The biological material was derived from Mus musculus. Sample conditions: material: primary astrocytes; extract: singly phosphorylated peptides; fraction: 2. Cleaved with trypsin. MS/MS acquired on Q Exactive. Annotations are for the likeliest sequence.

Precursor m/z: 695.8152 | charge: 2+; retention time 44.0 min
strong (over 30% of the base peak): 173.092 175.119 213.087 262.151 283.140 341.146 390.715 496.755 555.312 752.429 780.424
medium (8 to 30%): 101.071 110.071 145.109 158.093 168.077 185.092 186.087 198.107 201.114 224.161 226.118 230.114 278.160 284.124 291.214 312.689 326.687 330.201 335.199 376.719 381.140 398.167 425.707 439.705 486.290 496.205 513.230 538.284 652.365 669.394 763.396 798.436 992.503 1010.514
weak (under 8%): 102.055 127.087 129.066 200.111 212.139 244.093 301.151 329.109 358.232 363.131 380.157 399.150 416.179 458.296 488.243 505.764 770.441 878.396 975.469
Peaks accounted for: {"101.071": "immonium Q", "145.109": "cleaved tag", "158.093": "int GQ-CO", "173.092": "y2", "185.092": "int PD-CO", "186.087": "int GQ", "213.087": "int PD", "226.118": "int PQ", "244.093": "int DQ", "283.140": "y3-H2O", "284.124": "y3-NH3", "301.151": "y3", "326.687": "b5-H3PO4 2+", "341.146": "int QPD", "358.232": "b2", "390.715": "b6-H3PO4 2+", "398.167": "y4-H2O", "399.150": "y4-NH3", "416.179": "y4", "439.705": "b6 2+", "458.296": "a3", "486.290": "b3", "496.205": "y5-NH3", "496.755": "b8-H3PO4 2+", "513.230": "y5", "555.312": "b4-H3PO4", "652.365": "b5-H3PO4", "780.424": "b6-H3PO4", "878.396": "b6", "992.503": "b8-H3PO4"}
Proposed peptide: (+144.10)-RGQS(+79.97)PQPDQGP (prob. 0.99)
Modifications: an iTRAQ 4-plex tag on the N-terminus and phosphorylation on S4
Monoisotopic mass: 1389.6160 Da
Error: -0.1 ppm
Matched intensity: 61%
Protein: Retinoic acid receptor gamma (Rarg, P18911)
Taxon: Mus musculus